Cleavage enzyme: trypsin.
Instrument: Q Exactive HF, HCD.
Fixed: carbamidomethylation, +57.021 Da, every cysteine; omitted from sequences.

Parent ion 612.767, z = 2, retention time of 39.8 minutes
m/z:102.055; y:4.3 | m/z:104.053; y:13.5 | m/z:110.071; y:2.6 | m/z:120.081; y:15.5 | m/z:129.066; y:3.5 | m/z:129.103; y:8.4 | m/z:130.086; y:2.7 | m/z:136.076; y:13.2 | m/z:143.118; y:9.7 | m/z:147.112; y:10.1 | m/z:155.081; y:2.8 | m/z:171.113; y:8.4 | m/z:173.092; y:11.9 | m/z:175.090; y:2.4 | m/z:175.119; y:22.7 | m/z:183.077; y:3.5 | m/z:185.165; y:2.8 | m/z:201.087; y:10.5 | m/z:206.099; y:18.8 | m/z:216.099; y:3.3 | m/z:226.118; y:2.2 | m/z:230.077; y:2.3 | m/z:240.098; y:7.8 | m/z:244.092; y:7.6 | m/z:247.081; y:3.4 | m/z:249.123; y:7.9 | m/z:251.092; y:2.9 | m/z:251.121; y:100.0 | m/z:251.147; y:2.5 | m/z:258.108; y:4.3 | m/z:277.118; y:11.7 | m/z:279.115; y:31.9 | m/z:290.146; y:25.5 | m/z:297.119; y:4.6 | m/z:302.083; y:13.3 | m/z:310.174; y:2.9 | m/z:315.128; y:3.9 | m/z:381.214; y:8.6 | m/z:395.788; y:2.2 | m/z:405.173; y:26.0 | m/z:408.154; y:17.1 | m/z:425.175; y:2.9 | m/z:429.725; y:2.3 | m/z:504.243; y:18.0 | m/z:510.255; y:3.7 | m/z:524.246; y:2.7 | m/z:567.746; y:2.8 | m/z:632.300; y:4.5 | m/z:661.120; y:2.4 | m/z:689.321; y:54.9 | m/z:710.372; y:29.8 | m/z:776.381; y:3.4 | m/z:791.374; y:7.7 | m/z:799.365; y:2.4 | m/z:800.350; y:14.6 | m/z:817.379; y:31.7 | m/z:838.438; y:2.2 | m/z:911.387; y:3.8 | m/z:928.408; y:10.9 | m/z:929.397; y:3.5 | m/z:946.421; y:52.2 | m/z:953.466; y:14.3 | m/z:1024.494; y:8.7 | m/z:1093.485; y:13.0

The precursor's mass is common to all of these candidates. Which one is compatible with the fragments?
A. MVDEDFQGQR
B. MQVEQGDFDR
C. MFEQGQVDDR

MFEQGQVDDR (C). For the b and y ions, the match counts are 2 for A, 3 for B and 11 for C.

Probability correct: 99%
Annotated peaks:
imm E	102.055
imm M	104.053
imm F	120.081
y1+	175.119
EQ-H2O internal	240.098
FE-CO internal	249.123
a2+	251.121
EQ internal	258.108
FE internal	277.118
b2+	279.115
y2+	290.146
EQG-H2O internal	297.119
EQG internal	315.128
y3+	405.173
b3+	408.154
y4+	504.243
y5+	632.300
y6+	689.321
y7-H2O+	799.365
y7-NH3+	800.350
y7+	817.379
y8-H2O+	928.408
y8-NH3+	929.397
y8+	946.421
y9+	1093.485